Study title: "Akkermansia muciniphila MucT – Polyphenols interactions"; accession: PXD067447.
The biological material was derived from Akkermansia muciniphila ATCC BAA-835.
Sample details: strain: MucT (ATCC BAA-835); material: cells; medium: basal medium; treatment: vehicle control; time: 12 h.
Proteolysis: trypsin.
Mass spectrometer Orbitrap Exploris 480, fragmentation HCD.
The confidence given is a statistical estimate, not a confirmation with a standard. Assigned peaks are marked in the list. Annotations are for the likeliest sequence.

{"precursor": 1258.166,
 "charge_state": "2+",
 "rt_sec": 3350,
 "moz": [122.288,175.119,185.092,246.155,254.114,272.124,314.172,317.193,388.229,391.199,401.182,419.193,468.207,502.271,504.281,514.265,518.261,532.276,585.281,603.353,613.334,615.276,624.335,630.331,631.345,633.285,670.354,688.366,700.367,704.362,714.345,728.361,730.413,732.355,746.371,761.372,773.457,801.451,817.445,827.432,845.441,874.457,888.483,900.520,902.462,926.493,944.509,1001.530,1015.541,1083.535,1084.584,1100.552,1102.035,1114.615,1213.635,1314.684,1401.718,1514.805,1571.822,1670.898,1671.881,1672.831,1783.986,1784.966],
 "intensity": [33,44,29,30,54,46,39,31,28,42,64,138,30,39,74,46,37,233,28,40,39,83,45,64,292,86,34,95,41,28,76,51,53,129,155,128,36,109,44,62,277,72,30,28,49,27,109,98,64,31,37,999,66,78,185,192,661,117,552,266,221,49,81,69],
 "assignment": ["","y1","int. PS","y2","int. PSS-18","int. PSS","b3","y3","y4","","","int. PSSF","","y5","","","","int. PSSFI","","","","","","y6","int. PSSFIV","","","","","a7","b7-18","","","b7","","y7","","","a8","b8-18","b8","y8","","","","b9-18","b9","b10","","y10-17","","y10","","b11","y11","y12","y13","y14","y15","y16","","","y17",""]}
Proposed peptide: VDVPSSFIVGISTLPEIMQNAAAR
Match confidence: 99%
Molecular formula: C111H183N29O35S; Matched intensity: 74%; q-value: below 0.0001; Source protein: Band 7 protein (Amuc_0578, B2UPD8); Location: 88-111; Protein's organism: Akkermansia muciniphila; Observed mass: 2514.317 Da; Order not fixed by the main ion series: V1-V3, P4-F7, P15-E16